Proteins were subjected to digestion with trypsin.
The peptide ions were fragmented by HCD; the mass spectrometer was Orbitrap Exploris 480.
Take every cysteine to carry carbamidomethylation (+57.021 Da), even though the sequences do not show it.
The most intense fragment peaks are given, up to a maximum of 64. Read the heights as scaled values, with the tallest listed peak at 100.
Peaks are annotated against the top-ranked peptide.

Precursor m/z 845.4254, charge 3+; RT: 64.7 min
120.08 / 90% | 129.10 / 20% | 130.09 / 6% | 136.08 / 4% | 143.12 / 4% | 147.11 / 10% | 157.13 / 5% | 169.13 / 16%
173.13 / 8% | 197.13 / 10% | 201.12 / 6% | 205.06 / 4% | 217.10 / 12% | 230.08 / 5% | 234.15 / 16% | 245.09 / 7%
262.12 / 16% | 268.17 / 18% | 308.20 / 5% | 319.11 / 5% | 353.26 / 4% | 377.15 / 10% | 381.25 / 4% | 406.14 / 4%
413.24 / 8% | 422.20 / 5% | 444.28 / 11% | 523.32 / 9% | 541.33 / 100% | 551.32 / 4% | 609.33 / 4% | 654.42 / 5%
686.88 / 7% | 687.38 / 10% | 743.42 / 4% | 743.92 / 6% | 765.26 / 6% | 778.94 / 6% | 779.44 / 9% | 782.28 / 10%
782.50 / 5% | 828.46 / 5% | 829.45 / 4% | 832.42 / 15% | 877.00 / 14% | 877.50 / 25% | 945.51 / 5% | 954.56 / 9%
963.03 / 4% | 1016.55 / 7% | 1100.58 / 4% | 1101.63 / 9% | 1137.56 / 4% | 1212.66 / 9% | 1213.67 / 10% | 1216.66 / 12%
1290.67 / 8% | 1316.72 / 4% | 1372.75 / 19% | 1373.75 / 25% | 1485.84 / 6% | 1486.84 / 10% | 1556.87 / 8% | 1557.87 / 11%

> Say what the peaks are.
147.11 = y1 | 234.15 = y2 | 444.28 = y4 | 541.33 = y5 | 654.42 = y6 | 954.56 = y9 | 1101.63 = y10 | 551.32 = y10 2+ | 1216.66 = y11 | 1372.75 = y13 | 686.88 = y13 2+ | 1485.84 = y14 | 743.42 = y14 2+ | 1556.87 = y15 | 778.94 = y15 2+ | 828.46 = y16 2+ | 877.00 = y17 2+ | 262.12 = b2 | 377.15 = b3 | 782.28 = b7 | 129.10 = y1-H2O | 130.09 = y1-NH3 | 523.32 = y5-H2O | 245.09 = b2-NH3 | 765.26 = b7-NH3 | 169.13 = internal PV-CO | 173.13 = internal LS-CO | 197.13 = internal PV | 201.12 = internal LS | 205.06 = internal M(ox)G | 230.08 = internal ND | 268.17 = internal PVA | 308.20 = internal IPP | 319.11 = internal M(ox)GN | 381.25 = internal PVAI | 406.14 = internal SM(ox)GN | 120.08 = F immonium | 687.38 = y13 2+ isotope | 743.92 = y14 2+ isotope | 779.44 = y15 2+ isotope | 877.50 = y17 2+ isotope | 1373.75 = y13 isotope | 1486.84 = y14 isotope | 1557.87 = y15 isotope

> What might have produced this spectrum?
FNDSM(ox)GNPVAIGVDFGDKIPPLSK 99%

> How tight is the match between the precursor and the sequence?
Theoretical m/z = 845.4247, thus error = +0.8 ppm.

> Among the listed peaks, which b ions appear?
b2, b3 and b7.

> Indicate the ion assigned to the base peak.
That's y5 at m/z 541.33, in other words the last 5 residues (PPLSK), charge 1+.